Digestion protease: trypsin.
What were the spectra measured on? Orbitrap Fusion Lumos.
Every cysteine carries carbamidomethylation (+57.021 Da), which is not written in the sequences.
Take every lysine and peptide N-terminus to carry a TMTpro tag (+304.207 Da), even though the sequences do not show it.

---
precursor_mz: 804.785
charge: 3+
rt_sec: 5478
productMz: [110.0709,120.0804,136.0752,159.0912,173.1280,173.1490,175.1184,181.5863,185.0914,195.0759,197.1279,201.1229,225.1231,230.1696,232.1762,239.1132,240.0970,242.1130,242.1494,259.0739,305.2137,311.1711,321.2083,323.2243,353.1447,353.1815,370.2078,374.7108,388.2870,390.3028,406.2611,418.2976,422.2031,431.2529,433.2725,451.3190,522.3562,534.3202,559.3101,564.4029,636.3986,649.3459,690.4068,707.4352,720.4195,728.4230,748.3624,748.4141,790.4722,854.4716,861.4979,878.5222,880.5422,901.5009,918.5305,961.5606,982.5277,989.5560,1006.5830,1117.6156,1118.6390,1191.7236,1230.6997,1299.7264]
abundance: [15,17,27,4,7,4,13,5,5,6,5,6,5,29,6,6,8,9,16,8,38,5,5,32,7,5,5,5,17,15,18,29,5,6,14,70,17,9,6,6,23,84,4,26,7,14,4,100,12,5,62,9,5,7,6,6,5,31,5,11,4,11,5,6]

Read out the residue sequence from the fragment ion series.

The 3+ precursor at m/z 804.785 corresponds to a neutral mass of 2411.333 Da.

y ladder from the C-terminus, baseline water + proton = 19.018:
y1 451.3190: +432.3012 = K(+304.21)
y2 522.3562: +71.0372 = A
y3 636.3986: +114.0424 = N
y4 707.4352: +71.0366 = A
y5 854.4716: +147.0364 = M(+15.99)
y6 982.5277: +128.0561 = Q
What remains between the final y ion and the whole peptide (MH+)? 1429.81 = residues left unassigned

b series, read from the N-terminus, starting from a proton (1.007):
b1 433.2725: +432.2652 = Q with the terminal +304.21
b2 534.3202: +101.0477 = T
b3 649.3459: +115.0257 = D
b4 748.4141: +99.0682 = V
b5 861.4979: +113.0838 = L/I
b6 989.5560: +128.0581 = Q
b7 1117.6156: +128.0596 = Q
b8 1230.6997: +113.0841 = L/I

The complement of y 982.5277 lies 200.12 from b 1230.6997: a gap that could be L/I + S, or T + V

So far the sequence reads QTDVLQQL[gap 200.12]QM[Oxidation]ANAK, with masses in place of the unread parts. Each L may be isoleucine.

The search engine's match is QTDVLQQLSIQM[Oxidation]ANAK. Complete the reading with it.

200.12 Da is SI, whose residues add up to 200.116.
Whole peptide: calculated 2411.334 Da, measured 2411.333.

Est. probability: 99%
Fragment ions: 451.32 (y1), 522.36 (y2), 636.40 (y3), 707.44 (y4), 854.47 (y5), 982.53 (y6), 433.27 (b1), 534.32 (b2), 649.35 (b3), 748.41 (b4), 861.50 (b5), 989.56 (b6), 1117.62 (b7), 1230.70 (b8), 690.41 (y4-NH3), 790.47 (y5-CH4SO), 918.53 (y6-CH4SO), 1118.64 (y8-CH4SO), 1299.73 (b9-H2O), 720.42 (a4), 961.56 (a6), 173.13 (int LS-CO), 201.12 (int LS), 242.15 (int LQ), 370.21 (int LQQ), 305.21 (tag ion)